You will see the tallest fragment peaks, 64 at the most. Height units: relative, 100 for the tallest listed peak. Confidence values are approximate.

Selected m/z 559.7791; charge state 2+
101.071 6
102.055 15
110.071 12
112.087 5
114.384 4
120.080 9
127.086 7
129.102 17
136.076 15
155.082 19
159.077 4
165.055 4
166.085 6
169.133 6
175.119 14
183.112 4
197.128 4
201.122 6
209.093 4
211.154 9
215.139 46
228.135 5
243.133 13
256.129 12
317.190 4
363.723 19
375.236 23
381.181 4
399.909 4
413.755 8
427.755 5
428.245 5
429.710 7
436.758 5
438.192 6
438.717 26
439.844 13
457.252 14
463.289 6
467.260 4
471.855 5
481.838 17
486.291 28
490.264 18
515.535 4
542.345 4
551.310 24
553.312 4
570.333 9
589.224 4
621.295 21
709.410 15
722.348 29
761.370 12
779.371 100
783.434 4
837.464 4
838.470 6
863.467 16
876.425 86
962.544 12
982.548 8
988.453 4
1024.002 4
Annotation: y(1) +R = 175.119, y(3) +SI = 375.236, y(4) +D = 490.264, y(5) +M = 621.295, y(6) +T = 722.348, y(7) +G = 779.371, y(8) +P = 876.425, y(8)++ = 438.717, b(2) +LE = 243.133, y(7)-H2O = 761.370, y(7)-H2O++ = 381.181, y(8)-H2O++ = 429.710, y(9)-NH3 = 988.453, a(2) = 215.139, internal PG-CO = 127.086, internal PG = 155.082, internal GT = 159.077, internal SI-H2O = 183.112, internal SI = 201.122, internal PGT = 256.129, imm. E = 102.055, imm. R-NH3 = 112.087
Matches: {"LEPGTMDSIR": "99%"}
Mods: none
Formula: C46H79N13O17S
Theoretical neutral mass: 1117.5438 Da
Share of listed intensity explained: 57%
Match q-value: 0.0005
Protein: Tubulin beta-1 chain (TUBB1, Q9H4B7)
Order not shown by the fragments: L1-E2, S8-I9
Probable second peptide in the scan: RVSNIRQVF (2+, m/z 559.82): y(1) = 166.085, b(4) = 457.252, b(5) = 570.333, y(7) = 863.467, y(8) = 962.544

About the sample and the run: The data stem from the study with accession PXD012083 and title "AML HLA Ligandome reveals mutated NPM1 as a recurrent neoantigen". The sample is from Homo sapiens. Experimental condition: material: peripheral blood mononuclear cells; clinical group: acute myeloid leukemia; extract: HLA-bound peptides (immunoprecipitation). The workflow contained no protease digestion step. Fragment ions were generated by HCD.